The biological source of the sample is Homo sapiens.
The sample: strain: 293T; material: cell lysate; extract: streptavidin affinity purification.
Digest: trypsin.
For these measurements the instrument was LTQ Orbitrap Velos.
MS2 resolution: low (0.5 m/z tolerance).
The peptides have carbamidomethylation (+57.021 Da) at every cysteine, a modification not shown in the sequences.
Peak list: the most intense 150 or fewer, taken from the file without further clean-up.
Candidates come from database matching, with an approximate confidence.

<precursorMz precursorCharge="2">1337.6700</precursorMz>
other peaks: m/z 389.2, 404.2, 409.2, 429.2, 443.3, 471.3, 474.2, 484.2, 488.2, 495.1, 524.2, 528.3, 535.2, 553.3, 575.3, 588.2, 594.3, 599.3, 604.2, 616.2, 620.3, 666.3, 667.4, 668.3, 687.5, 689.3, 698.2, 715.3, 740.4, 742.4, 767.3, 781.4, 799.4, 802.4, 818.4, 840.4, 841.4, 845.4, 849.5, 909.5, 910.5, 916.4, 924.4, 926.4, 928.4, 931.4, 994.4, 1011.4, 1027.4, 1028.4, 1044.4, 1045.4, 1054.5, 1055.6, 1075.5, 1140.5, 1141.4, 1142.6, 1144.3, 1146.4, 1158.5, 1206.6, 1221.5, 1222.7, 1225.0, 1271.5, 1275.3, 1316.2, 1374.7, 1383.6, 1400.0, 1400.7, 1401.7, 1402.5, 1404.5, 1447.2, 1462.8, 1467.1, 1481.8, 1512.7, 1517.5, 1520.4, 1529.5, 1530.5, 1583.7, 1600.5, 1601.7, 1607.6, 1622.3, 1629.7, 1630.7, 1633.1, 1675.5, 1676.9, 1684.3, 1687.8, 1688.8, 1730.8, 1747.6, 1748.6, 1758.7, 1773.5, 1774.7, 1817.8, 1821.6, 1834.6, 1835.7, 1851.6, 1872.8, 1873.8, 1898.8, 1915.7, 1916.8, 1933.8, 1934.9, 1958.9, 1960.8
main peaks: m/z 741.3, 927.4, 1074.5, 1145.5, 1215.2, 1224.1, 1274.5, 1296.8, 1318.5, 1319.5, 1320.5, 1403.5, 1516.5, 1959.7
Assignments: 594.3 y5; 741.3 y6; 840.4 y7; 927.4 y8; 1074.5 y9; 1145.5 y10; 1274.5 y11; 1403.5 y12; 1516.5 y13; 1629.7 y14; 1758.7 y15; 1872.8 y16; 1959.7 y17; 1224.1 y21²⁺; 715.3 b6; 1045.4 b9; 1158.5 b10; 1271.5 b11; 1400.7 b12; 1529.5 b13; 1600.5 b14; 1747.6 b15; 1834.6 b16; 1933.8 b17; 909.5 y8-H2O; 1215.2 y21-H2O²⁺; 698.2 b6-NH3; 1028.4 b9-NH3; 1140.5 b10-H2O; 1141.4 b10-NH3; 1383.6 b12-NH3; 1512.7 b13-NH3; 1583.7 b14-NH3; 1730.8 b15-NH3; 1817.8 b16-NH3; 1915.7 b17-H2O; 742.4 y6 isotope; 841.4 y7 isotope; 910.5 y8-H2O isotope; 928.4 y8 isotope; 1075.5 y9 isotope; 1142.6 b10-NH3 isotope; 1146.4 y10 isotope; 1275.3 y11 isotope; 1401.7 b12 isotope; 1404.5 y12 isotope; 1517.5 y13 isotope; 1530.5 b13 isotope; 1601.7 b14 isotope; 1630.7 y14 isotope; 1748.6 b15 isotope; 1835.7 b16 isotope; 1873.8 y16 isotope; 1934.9 b17 isotope; 1960.8 y17 isotope
Candidates: {"NLPQYVSNELLEEAFSVFGQVER(+6)": 0.99}
Chemical formula: C114[13C]6H182N30O39 | Residues the ladder does not order: N1-L2, P3-V6, G19-R23